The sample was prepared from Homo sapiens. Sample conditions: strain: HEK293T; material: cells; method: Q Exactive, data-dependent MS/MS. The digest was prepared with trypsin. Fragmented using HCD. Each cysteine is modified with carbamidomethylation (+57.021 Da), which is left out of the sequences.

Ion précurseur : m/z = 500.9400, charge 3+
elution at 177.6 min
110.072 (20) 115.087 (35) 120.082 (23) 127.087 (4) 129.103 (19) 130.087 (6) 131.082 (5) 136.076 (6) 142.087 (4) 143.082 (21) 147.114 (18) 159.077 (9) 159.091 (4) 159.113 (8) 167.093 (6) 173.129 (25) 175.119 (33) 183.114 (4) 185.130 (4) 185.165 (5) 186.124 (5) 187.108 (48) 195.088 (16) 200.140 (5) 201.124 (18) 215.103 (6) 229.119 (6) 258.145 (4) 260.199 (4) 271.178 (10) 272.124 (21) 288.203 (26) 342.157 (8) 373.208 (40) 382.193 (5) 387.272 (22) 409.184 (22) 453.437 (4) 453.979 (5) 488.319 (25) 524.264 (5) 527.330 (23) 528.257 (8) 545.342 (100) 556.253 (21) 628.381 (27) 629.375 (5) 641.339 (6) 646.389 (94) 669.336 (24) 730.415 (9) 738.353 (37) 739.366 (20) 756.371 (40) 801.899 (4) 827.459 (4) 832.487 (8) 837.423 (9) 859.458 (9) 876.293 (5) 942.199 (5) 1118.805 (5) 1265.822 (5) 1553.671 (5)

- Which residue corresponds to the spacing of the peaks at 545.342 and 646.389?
  For a gap of 101.047, the match is threonine (T), with residue mass 101.048.

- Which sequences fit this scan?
  1. DVGHFLSVTGTVIR, 0.90

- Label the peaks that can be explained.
  y1 = 175.12, y2 = 288.20, y3 = 387.27, y4 = 488.32, y5 = 545.34, y6 = 646.39, y8 = 832.49, b2 = 215.10, b3 = 272.12, b4 = 409.18, b5 = 556.25, b6 = 669.34, b7 = 756.37, y2-NH3 = 271.18, y5-H2O = 527.33, y6-H2O = 628.38, b7-H2O = 738.35, b8-H2O = 837.42, a2 = 187.11, a5 = 528.26, a6 = 641.34, internal TG-CO = 131.08, internal TG = 159.08, internal GH-CO = 167.09, internal LS-CO = 173.13, internal LS-H2O = 183.11, internal GH = 195.09, internal LS = 201.12, internal VTG = 258.15, internal GHF = 342.16, immonium H = 110.07, immonium F = 120.08

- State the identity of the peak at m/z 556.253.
  Peak at m/z 556.253, assigned b5: the first 5 residues (DVGHF), charge 1+.

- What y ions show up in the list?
  y1, y2, y3, y4, y5, y6 and y8.

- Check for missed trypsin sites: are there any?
  The peptide contains none.

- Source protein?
  DNA helicase MCM9 (MCM9, Q9NXL9), residues 119 to 132.